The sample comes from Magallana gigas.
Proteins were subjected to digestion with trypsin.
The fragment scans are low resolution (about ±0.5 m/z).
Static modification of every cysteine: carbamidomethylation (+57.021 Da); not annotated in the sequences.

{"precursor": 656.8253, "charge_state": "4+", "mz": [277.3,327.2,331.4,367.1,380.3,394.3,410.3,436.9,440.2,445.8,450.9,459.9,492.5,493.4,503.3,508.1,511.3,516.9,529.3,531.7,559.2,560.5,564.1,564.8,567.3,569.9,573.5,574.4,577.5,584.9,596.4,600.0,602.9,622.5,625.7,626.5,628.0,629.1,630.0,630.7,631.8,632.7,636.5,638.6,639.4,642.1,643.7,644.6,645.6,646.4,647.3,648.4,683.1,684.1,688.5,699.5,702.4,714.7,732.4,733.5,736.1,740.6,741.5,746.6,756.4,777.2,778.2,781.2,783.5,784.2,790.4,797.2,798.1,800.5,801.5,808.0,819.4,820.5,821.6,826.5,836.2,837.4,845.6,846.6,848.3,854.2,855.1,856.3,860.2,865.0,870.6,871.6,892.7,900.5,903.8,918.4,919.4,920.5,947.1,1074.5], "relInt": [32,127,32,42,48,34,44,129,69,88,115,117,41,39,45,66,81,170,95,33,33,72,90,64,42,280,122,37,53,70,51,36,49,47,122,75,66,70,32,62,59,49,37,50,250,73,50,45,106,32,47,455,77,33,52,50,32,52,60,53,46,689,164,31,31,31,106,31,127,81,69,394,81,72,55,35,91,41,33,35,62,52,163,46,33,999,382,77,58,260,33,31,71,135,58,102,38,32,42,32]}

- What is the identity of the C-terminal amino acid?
  That is lysine (K).

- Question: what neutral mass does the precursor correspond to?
  2623.272 Da, obtained as 4 × (m/z − 1.00728).

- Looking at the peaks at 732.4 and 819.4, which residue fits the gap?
  The peaks are 87.0 apart, matching serine (S) with residue mass 87.0.

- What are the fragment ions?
  560.5 = y5, 625.7 = y11(2+), 740.6 = y13(2+) +DD, 797.2 = y14(2+) +L, 854.2 = y15(2+) +N, 569.9 = y15(3+), 732.4 = b6, 819.4 = b7 +S, 918.4 = b8 +V, 459.9 = b8(2+), 516.9 = b9(2+) +N, 573.5 = b10(2+) +L, 900.5 = b8-H2O, 820.5 = b7 M+1, 919.4 = b8 M+1

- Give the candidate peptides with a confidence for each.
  {"FEKDPDSVNLDDEHPNVISNVLK": "99%"}

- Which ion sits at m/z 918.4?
  The peak at m/z 918.4 is the ion b8, which here means the first 8 residues (FEKDPDSV), charge 1+.

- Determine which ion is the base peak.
  Peak at m/z 854.2, assigned y15(2+): the last 15 residues (NLDDEHPNVISNVLK), charge 2+.